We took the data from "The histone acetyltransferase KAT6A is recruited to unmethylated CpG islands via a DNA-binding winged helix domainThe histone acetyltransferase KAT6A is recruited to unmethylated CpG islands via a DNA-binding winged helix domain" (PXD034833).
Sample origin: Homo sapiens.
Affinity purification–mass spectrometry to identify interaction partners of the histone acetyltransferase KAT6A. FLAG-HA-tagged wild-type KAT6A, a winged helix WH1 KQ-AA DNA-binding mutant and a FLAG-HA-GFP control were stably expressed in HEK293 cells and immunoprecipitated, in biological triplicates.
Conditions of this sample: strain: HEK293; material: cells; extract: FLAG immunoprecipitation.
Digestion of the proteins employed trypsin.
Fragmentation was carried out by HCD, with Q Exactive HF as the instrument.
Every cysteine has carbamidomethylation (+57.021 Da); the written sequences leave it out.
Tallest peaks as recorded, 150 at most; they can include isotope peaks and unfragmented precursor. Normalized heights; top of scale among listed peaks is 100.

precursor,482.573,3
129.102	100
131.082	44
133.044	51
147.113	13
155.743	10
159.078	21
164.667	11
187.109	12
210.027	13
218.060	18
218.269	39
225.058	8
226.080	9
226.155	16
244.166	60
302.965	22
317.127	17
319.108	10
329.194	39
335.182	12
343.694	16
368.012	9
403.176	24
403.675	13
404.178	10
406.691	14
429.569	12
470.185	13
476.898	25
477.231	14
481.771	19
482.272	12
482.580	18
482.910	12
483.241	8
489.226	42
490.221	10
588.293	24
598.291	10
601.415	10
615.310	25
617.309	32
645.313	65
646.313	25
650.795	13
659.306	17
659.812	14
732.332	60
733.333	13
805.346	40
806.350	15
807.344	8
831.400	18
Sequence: KDENKVDGMNAPK - 0.99
Modified residues: none; Elemental formula: C59H100N18O22S; Monoisotopic mass: 1444.6980 Da; Species: Homo sapiens; Neutral mass: 1444.697 Da
Fragment matches:
y1 +K	147.113
y2 +P	244.166
y6	617.309
y7 +D	732.332
y8 +V	831.400
y12²⁺	659.306
b5	615.310
y1-H2O	129.102
y2-H2O	226.155
y12-NH3²⁺	650.795
b4-NH3	470.185
b5-NH3	598.291
b7-NH3²⁺	406.691
p-NH3³⁺	476.898
internal-MNA	317.127
p-NH3³⁺ M+1	477.231
y12²⁺ M+1	659.812
y7 M+1	733.333
Likely also present: SACGVCPGR, charge 2, m/z 482.21; its peaks: b2 159.078, b3 319.108, y3 329.194, y4 489.226, y5 588.293, y6 645.313, y7 805.346